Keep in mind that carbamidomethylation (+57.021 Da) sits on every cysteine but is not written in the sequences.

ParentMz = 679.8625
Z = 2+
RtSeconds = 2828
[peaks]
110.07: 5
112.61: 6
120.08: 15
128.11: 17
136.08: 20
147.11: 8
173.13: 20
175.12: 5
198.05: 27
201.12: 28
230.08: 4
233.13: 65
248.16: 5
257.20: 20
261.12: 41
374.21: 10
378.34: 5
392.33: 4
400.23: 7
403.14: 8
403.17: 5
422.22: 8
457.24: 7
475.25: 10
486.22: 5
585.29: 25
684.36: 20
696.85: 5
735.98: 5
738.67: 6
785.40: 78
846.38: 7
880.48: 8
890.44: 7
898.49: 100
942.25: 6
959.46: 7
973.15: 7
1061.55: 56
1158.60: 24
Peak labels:
y(8): 898.49
y(7): 785.40
PY-CO internal: 233.13
y(9): 1061.55
PY internal: 261.12
b(2): 201.12
y(5): 585.29
y(10): 1158.60
y(6): 684.36
a(2): 173.13
immonium Y: 136.08
PYL internal: 374.21
TPYL internal: 475.25
y(8)-H2O: 880.48
y(4): 422.22
y(1): 147.11
y(2): 248.16
Sequences that fit:
#1 VTPYLTVYSSTK	99%
PTMs: none
Elemental formula: C63H99N13O20
Mass error: -1.8 ppm
Measured neutral mass: 1357.710 Da
Order not shown by the fragments: V1-T2

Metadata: The biological material was derived from Schistosoma mansoni. Sample conditions: material: esophageal fragment of adult worm; time: adult, 45 days after mouse infection. The proteins were cleaved with trypsin. Mass spectrometer used: Q Exactive HF.